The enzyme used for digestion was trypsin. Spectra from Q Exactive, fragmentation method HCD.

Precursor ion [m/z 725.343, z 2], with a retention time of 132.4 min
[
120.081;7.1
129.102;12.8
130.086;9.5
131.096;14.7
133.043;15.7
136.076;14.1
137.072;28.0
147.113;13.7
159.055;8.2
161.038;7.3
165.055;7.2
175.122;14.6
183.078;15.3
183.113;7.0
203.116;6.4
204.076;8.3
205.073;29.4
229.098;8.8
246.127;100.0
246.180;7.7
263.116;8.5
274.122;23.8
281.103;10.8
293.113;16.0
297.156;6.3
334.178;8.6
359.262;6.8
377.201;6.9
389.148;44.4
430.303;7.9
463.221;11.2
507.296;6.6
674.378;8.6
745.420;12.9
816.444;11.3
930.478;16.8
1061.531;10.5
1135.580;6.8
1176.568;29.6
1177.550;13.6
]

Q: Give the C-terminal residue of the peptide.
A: Lysine [K].

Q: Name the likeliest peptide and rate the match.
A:
1. C[Carbamidomethyl]LDMNAAEDAIVK: almost certain, 99%

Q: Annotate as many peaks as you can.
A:
129.10: y1-H2O
130.09: y1-NH3
133.04: a1
147.11: y1
246.13: a2
246.18: y2
274.12: b2
359.26: y3
389.15: b3
430.30: y4
674.38: y6
745.42: y7
816.44: y8
930.48: y9
1061.53: y10
1176.57: y11

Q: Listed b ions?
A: b2 and b3.

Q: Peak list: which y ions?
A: y1, y2, y3, y4, y6, y7, y8, y9, y10 and y11.

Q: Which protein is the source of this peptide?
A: Thiamine thiazole synthase 1, chloroplastic (THI1-1, A9RHX1), residues 268 to 280; it is shared, with other genes numbering 9.